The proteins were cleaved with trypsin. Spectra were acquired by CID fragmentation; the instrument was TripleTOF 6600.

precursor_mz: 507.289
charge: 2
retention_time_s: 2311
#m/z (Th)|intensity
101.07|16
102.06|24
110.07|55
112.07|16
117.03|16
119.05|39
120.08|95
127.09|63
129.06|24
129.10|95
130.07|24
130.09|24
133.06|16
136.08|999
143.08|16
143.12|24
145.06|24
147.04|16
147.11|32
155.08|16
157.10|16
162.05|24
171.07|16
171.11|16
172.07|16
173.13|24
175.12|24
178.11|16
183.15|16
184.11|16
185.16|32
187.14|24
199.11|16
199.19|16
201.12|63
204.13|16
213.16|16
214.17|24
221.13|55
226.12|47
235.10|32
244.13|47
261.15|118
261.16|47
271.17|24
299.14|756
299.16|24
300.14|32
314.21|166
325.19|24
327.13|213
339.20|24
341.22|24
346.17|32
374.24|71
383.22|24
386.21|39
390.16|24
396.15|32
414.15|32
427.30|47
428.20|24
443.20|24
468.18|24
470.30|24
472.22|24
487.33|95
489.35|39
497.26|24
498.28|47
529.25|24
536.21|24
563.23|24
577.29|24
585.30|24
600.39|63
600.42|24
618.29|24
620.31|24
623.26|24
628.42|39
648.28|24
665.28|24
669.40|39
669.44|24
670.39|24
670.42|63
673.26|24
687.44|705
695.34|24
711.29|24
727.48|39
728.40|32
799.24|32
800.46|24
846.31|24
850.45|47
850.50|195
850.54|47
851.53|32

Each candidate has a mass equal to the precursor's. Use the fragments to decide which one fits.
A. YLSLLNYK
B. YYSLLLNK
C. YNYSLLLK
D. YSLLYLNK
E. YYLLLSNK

Best fit: B
The counts of b and y ions that match are 2 for A, 8 for B, 2 for C, 4 for D and 5 for E.

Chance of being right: 99%
Marked peaks: y1-H2O at 129.10 | Y immonium at 136.08 | y1 at 147.11 | int(SL-CO) at 173.13 | int(SL) at 201.12 | y2-NH3 at 244.13 | y2 at 261.15 | a2 at 299.14 | int(SLL) at 314.21 | b2 at 327.13 | y3 at 374.24 | b3-H2O at 396.15 | y4-NH3 at 470.30 | y4 at 487.33 | prec-H2O^2 at 498.28 | y5 at 600.42 | y6-H2O at 669.44 | y6-NH3 at 670.42 | y6 at 687.44 | y7 at 850.50